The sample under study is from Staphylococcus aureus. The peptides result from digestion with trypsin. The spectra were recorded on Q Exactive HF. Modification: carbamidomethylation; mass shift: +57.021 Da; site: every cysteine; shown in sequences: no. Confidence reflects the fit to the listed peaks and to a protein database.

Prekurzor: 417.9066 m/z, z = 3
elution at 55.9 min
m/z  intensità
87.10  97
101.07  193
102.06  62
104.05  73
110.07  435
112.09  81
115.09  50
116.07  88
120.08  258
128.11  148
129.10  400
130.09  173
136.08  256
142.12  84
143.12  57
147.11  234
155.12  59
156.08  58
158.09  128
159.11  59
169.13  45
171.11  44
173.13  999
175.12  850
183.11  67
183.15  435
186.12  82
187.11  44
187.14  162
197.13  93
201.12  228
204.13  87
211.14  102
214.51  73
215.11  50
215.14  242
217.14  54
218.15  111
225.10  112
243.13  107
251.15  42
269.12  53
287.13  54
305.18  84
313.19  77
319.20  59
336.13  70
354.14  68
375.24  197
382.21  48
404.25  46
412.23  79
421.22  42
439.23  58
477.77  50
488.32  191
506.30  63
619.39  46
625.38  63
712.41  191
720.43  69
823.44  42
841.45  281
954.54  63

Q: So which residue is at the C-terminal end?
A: Arginine, symbol R.

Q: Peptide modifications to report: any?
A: No.

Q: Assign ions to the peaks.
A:
102.06 imm E
110.07 imm H
112.09 imm R-NH3
158.09 y1-NH3
169.13 int. VP-CO
173.13 a2
175.12 y1
183.11 b2-H2O
183.15 int. PI-CO
187.14 int. IT-CO
197.13 int. VP
201.12 b2
211.14 int. PI
215.14 int. IT
225.10 int. SH
243.13 int. IE
251.15 int. HI
313.19 y5++
336.13 int. ESH-H2O
354.14 int. ESH
375.24 y3
439.23 int. SHIT
477.77 y8++
488.32 y4
625.38 y5
712.41 y6
823.44 y7-H2O
841.45 y7
954.54 y8

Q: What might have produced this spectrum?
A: TVPIESHITVR (very high, 99%)